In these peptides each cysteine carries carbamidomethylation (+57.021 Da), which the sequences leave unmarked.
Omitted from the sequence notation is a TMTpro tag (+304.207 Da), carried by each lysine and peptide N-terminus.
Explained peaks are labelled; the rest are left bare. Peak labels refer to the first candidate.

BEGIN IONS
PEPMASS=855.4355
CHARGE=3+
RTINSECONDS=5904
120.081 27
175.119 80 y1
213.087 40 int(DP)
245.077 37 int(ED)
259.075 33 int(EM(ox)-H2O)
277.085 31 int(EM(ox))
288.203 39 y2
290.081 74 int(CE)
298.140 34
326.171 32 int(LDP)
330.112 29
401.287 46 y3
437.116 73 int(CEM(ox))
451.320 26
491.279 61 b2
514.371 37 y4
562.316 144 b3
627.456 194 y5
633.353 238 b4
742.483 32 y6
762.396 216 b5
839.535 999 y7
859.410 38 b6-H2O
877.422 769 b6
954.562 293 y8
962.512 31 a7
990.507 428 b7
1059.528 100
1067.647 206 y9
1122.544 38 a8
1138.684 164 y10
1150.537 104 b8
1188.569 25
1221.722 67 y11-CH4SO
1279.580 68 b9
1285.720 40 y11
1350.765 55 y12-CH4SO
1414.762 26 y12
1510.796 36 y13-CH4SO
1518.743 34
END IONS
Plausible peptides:
  GEAAEDLCEM(ox)ALDPDLLLLR (almost certain)
Mods: oxidation on M10
Elemental formula: C103[13C]7H183N25[15N]2O38S2
Intensity explained: 95%
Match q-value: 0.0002
Precursor neutral mass: 2563.285 Da

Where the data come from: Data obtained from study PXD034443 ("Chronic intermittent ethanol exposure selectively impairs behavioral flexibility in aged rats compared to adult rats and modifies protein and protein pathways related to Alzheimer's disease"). Sample origin: Rattus norvegicus. Proteolytic enzyme: trypsin. MS/MS acquired on Q Exactive HF.